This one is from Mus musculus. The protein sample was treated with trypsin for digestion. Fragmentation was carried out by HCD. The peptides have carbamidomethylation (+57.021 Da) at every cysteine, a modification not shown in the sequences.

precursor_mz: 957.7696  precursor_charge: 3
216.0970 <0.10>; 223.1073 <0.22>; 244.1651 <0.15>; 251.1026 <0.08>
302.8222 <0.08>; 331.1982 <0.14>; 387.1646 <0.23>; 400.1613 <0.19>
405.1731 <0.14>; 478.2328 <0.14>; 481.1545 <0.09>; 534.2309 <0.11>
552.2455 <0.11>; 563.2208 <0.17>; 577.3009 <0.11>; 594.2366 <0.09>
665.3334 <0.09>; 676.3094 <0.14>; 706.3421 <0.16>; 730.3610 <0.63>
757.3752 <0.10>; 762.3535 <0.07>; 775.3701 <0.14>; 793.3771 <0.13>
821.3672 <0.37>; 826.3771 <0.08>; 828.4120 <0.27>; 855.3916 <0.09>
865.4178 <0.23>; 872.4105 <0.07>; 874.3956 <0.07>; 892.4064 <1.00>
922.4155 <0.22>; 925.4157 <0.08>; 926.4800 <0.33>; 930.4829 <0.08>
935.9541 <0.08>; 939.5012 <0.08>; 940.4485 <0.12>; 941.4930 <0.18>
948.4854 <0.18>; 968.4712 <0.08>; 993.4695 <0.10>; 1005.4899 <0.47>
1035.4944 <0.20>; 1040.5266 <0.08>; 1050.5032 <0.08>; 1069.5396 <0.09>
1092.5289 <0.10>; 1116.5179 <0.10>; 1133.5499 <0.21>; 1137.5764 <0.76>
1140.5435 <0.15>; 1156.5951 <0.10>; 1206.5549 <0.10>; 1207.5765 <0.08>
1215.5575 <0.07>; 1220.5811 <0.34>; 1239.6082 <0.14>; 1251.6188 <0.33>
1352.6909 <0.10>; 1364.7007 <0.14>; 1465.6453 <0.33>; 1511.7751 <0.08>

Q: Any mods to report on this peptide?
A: Yes, modified as follows: oxidation on M23.

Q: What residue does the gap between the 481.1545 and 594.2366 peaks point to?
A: They sit 113.0821 apart, and that matches leucine or isoleucine (L/I) (residue mass 113.0841).

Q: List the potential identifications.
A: SYDDLKAELGNSGDWSQIADEVM(ox)SPK
Reliability: very high, 99%
Alternative assignments: nothing close

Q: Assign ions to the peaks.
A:
  244.1651 y(2) +PK
  331.1982 y(3) +S
  478.2328 y(4) +M(ox)
  577.3009 y(5) +V
  706.3421 y(6) +E
  821.3672 y(7) +D
  892.4064 y(8) +A
  1005.4899 y(9) +I
  1133.5499 y(10) +Q
  1220.5811 y(11) +S
  251.1026 b(2) +SY
  481.1545 b(4) +DD
  594.2366 b(5) +L
  793.3771 b(7) +KA
  922.4155 b(8) +E
  1035.4944 b(9) +L
  1092.5289 b(10) +G
  1206.5549 b(11) +N
  1465.6453 b(14) +SGD
  757.3752 y(7)-CH4SO
  828.4120 y(8)-CH4SO
  874.3956 y(8)-H2O
  941.4930 y(9)-CH4SO
  1116.5179 y(10)-NH3
  775.3701 b(7)-H2O
  223.1073 a(2)
  216.0970 internal-SQ
Probable second peptide in the scan: EFQFLNPNPVPEDLEK (2+), giving b(3) 405.1731, b(4) 552.2455, b(5) 665.3334, y(6) 730.3610, y(8) 926.4800, y(9) 1040.5266, y(10) 1137.5764, y(11) 1251.6188, y(12) 1364.7007, y(13) 1511.7751